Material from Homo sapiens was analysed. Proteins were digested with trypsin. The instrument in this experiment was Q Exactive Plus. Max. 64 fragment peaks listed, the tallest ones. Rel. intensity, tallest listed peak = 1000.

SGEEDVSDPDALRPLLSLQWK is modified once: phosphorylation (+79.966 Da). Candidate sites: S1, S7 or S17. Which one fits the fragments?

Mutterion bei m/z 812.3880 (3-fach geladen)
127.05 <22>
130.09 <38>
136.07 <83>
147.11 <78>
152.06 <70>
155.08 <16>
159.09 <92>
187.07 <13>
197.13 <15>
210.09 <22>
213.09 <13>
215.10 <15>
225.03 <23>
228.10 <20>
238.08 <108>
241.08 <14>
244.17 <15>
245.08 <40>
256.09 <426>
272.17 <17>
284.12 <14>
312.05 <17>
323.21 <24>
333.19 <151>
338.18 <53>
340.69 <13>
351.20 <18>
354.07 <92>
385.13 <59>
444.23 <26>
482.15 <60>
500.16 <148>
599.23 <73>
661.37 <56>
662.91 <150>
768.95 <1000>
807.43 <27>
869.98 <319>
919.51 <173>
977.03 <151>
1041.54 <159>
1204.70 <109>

The site turns out to be S1: S(ph)GEEDVSDPDALRPLLSLQWK. Judged by y(15)(2+) at 869.98, y(16)(2+) at 919.51 and y(18)(2+) at 1041.54, the fit is to S1 and not to S7. y(13)(2+) at 768.95, y(15)(2+) at 869.98 and y(16)(2+) at 919.51 will fit S1 but will not fit S17.

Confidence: firm
Ion assignments:
| m/z | ion |
|---|---|
| 127.05 | b(2)-H3PO4 |
| 130.09 | y(1)-NH3 |
| 147.11 | y(1) |
| 159.09 | imm W |
| 187.07 | internal GE |
| 213.09 | internal DP |
| 215.10 | internal DV |
| 225.03 | b(2) |
| 245.08 | internal ED |
| 256.09 | b(3)-H3PO4 |
| 284.12 | internal PDA |
| 333.19 | y(2) |
| 354.07 | b(3) |
| 385.13 | b(4)-H3PO4 |
| 444.23 | y(3)-NH3 |
| 500.16 | b(5)-H3PO4 |
| 599.23 | b(6)-H3PO4 |
| 661.37 | y(5) |
| 662.91 | y(11)(2+) |
| 768.95 | y(13)(2+) |
| 869.98 | y(15)(2+) |
| 919.51 | y(16)(2+) |
| 977.03 | y(17)(2+) |
| 1041.54 | y(18)(2+) |